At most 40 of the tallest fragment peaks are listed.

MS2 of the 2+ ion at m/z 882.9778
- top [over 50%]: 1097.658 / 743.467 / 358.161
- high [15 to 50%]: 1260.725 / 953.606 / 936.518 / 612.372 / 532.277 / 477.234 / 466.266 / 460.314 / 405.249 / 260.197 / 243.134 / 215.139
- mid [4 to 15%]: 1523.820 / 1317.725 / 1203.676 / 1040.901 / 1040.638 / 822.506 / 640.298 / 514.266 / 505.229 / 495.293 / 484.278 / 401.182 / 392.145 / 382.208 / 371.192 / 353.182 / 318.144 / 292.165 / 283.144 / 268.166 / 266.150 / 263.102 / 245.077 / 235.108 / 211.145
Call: LEDFYGSPIPSVSLKL [almost certain]
Modified residues: none
Elemental formula: C83H129N17O25
Monoisotopic mass: 1763.9346 Da
Explained intensity: 69%
Backbone bonds with an ion: 9 of 15
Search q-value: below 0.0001
Precursor neutral mass: 1763.941 Da
Marked peaks: 211.15 internal PI | 215.14 a2 | 235.11 internal DF-CO | 243.13 b2 | 245.08 internal ED | 260.20 y2 | 263.10 internal DF | 358.16 b3 | 371.19 internal PSVS | 392.15 internal EDF | 460.31 y4 | 477.23 a4 | 484.28 internal PSVSL | 505.23 b4 | 612.37 internal PSVSLK | 743.47 y7 | 953.61 y9 | 1040.64 y10 | 1097.66 y11 | 1260.73 y12

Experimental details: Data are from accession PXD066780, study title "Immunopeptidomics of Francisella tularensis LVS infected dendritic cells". The study identifies MHC class II peptides from Francisella tularensis presented by mouse bone marrow-derived dendritic cells infected with the LVS strain or its dsbA deletion mutant, with lipopolysaccharide-stimulated uninfected cells as controls. It also compares the proteomes of in vitro cultured LVS and LVS dsbA mutant bacteria by label-free quantitation. These peptides were analyzed without prior protease digestion. Instrument of acquisition: Q Exactive.